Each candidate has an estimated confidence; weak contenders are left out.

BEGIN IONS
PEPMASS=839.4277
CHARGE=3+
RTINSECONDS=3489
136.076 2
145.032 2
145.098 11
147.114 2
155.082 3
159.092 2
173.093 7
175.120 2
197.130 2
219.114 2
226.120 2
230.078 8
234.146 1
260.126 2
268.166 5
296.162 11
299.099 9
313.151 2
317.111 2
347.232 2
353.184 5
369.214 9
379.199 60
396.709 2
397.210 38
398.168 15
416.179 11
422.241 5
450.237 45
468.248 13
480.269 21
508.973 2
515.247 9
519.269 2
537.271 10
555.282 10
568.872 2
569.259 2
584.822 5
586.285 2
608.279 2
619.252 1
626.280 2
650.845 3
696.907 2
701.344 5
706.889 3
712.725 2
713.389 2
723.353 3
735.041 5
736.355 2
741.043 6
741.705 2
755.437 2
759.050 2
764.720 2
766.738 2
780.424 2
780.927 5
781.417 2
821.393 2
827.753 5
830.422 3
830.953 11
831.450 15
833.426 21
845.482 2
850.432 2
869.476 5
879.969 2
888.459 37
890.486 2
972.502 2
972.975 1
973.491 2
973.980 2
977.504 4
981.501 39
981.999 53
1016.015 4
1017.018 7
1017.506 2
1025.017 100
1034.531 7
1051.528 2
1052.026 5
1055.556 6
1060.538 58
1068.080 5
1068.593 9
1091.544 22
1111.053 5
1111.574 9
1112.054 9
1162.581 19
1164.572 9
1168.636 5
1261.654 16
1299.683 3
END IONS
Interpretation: (pyro)-QLATASWDTFLMLWNFKPHAR
Estimated confidence: 99%
Molecular formula: C119H170N30O29S; Calculated mass: 2515.2471 Da; Precursor error: +5.6 ppm; Matched intensity: 73%; Bond coverage: 16 of 20; Protein's organism: Homo sapiens; Stretches of unproven order: Q1-L2, F16-K17, P18-A20
Annotated peaks: 175.12 (y1) | 480.27 (y4) | 755.44 (y6) | 869.48 (y7) | 1055.56 (y8) | 1168.64 (y9) | 584.82 (y9++) | 1299.68 (y10) | 706.89 (y11++) | 780.42 (y12++) | 830.95 (y13++) | 888.46 (y14++) | 981.50 (y15++) | 1025.02 (y16++) | 1060.54 (y17++) | 1111.05 (y18++) | 741.04 (y18+++) | 764.72 (y19+++) | 296.16 (b3) | 397.21 (b4) | 468.25 (b5) | 555.28 (b6) | 972.50 (y15-H2O++) | 972.98 (y15-NH3++) | 1016.02 (y16-H2O++) | 1051.53 (y17-H2O++) | 1052.03 (y17-NH3++) | 379.20 (b4-H2O) | 450.24 (b5-H2O) | 537.27 (b6-H2O) | 723.35 (b7-H2O) | 1162.58 (b20-H2O++) | 197.13 (a2) | 268.17 (a3) | 369.21 (a4) | 833.43 (prec-H2O+++) | 145.10 (internal AT-CO) | 155.08 (internal AT-H2O) | 173.09 (internal AT) | 260.13 (internal TAS) | 159.09 (immonium W) | 831.45 (y13++ iso1) | 982.00 (y15++ iso1)

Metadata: The sample was taken from Homo sapiens. Protein cleavage by trypsin. The technique used to fragment the peptides was HCD.